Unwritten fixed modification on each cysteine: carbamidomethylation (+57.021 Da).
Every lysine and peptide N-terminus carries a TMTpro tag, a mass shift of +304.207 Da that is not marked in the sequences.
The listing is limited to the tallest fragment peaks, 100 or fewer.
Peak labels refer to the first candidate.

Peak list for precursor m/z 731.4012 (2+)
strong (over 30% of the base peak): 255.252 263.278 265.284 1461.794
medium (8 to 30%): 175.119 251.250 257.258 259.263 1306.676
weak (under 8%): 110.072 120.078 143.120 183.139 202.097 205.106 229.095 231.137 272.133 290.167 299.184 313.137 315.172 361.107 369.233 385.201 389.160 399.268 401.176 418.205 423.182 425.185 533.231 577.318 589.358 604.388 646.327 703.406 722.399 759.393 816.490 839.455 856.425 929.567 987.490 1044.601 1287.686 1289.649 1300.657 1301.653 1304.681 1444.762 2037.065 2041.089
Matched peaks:
y1 +R 175.119
y3 +EN 418.205
y4 +D 533.231
y6 +LL 759.393
y8 +NN 987.490
b3 +GLN 589.358
b4 +N 703.406
b5 +L 816.490
b6 +L 929.567
b7 +D 1044.601
b9 +EN 1287.686
y2-NH3 272.133
y3-NH3 401.176
precursor-H2O²⁺ 722.399
precursor 1461.794
Match: GLNNLLDENR
Assignment confidence: 90%
Close rivals: none found
Error: -2.0 ppm
Explained intensity: 35%
Backbone bonds with an ion: 7 of 9
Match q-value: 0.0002
Measured neutral mass: 1460.788 Da

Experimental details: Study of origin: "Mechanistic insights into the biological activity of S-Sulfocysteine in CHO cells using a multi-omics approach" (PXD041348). Taxon: Cricetulus griseus. Sample details: run type: fraction series; strain: CHO-K1 GS; material: cells; extract: tryptic peptides, high pH reversed-phase fraction; fraction: fraction 2. Proteins were proteolysed with trypsin. Recorded on timsTOF Pro.